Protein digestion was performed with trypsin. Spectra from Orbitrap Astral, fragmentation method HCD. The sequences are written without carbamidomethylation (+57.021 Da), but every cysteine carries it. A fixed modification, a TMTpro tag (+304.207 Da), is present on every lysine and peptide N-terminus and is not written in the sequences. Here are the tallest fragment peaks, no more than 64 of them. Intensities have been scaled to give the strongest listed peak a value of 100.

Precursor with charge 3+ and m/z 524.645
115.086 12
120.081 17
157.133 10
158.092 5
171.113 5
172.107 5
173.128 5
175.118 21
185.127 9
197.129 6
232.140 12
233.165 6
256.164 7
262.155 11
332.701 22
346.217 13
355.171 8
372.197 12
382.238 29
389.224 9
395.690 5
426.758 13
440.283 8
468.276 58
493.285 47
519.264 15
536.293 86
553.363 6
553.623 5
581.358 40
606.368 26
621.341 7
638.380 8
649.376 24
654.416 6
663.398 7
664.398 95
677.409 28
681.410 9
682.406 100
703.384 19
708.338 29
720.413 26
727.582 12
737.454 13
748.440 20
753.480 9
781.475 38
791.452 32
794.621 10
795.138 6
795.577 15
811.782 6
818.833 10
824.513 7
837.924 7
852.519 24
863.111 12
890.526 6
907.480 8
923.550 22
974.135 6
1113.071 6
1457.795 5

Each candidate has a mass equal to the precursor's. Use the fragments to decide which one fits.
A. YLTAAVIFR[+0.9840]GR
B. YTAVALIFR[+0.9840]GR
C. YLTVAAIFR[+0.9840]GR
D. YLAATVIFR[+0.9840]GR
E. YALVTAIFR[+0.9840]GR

C, sequence YLTVAAIFR[+0.9840]GR. b and y ions with a match: 11 for A, 7 for B, 14 for C, 9 for D and 9 for E.

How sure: 90%
Peak identities:
175.118	y1
232.140	y2
389.224	y3
536.293	y4
649.376	y5
720.413	y6
791.452	y7
890.526	y8
468.276	b1
581.358	b2
682.406	b3
781.475	b4
852.519	b5
923.550	b6
158.092	y1-17
372.197	y3-17
519.264	y4-17
703.384	y6-17
664.398	b3-18
440.283	a1
553.363	a2
654.416	a3
753.480	a4
824.513	a5
157.133	AI-28 internal
171.113	VA internal
185.127	AI internal
256.164	AAI internal
120.081	immonium F